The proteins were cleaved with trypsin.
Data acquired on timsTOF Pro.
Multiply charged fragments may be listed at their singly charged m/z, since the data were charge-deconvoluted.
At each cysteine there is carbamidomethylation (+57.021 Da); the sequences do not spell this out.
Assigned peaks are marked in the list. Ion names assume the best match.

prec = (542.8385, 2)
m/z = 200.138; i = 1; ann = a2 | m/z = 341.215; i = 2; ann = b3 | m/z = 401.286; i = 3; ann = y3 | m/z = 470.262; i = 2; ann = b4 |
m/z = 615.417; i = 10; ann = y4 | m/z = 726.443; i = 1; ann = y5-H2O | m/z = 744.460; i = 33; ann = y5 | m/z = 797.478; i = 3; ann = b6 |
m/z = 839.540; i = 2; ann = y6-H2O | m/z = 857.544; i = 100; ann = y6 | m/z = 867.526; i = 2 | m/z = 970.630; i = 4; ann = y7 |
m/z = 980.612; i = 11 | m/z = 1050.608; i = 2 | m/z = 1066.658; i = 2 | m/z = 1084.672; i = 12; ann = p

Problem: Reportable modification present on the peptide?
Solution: Yes, it has hydroxyisobutyrylation on K5.

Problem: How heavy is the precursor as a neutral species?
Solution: Result 1083.662 Da; calc: (m/z − 1.00728) × 2.

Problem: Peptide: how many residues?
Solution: Residues: 8.

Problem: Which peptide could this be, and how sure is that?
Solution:
  NILEK[+86.0368]ILR [very likely]
  NLLEK[+86.0368]LLR [long shot]
These differ only by I and L, which have the same mass.

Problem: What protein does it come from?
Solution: Immunity-related GTPase family M protein 1 (Irgm1, Q60766), residues 394 to 401 (not unique: other genes encoding it, 3).

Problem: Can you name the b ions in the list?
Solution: b3, b4 and b6.